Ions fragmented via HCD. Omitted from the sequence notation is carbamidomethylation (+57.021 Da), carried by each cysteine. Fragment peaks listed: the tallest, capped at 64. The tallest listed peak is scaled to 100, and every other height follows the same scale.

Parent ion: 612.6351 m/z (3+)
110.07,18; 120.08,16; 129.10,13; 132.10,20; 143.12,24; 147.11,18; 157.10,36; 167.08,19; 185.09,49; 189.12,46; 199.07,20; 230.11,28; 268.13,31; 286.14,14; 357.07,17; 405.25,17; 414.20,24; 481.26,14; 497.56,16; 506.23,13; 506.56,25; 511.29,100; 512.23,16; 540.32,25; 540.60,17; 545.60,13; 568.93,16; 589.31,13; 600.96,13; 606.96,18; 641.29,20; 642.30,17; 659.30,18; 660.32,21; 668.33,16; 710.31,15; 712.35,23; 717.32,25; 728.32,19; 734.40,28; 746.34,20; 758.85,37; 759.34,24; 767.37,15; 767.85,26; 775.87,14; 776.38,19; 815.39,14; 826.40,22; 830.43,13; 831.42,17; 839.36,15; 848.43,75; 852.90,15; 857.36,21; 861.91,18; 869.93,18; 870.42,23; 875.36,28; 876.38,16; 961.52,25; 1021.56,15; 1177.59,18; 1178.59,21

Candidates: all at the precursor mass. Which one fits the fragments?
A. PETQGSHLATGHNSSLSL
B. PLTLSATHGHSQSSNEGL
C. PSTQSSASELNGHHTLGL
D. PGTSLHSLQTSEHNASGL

Selected: C, PSTQSSASELNGHHTLGL.

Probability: 99%
Peak annotations: 132.10 [y1 +L] | 189.12 [y2 +G] | 540.32 [y5 +HTL] | 734.40 [y7 +GH] | 848.43 [y8 +N] | 961.52 [y9 +L] | 481.26 [y9(2+)] | 1177.59 [y11 +SE] | 589.31 [y11(2+)] | 668.33 [y13(2+) +SA] | 775.87 [y15(2+) +QS] | 826.40 [y16(2+) +T] | 869.93 [y17(2+) +S] | 185.09 [b2 +PS] | 286.14 [b3 +T] | 414.20 [b4 +Q] | 659.30 [b7 +SSA] | 746.34 [b8 +S] | 875.36 [b9 +E] | 717.32 [b14(2+)] | 767.85 [b15(2+) +T] | 852.90 [b17(2+) +LG] | 830.43 [y8-H2O] | 831.42 [y8-NH3] | 767.37 [y15-NH3(2+)] | 167.08 [b2-H2O] | 268.13 [b3-H2O] | 641.29 [b7-H2O] | 728.32 [b8-H2O] | 857.36 [b9-H2O] | 758.85 [b15-H2O(2+)] | 759.34 [b15-NH3(2+)] | 815.39 [b16-H2O(2+)] | 157.10 [a2] | 606.96 [parent-NH3(3+)] | 230.11 [int TQ] | 110.07 [immonium H] | 1178.59 [y11+i]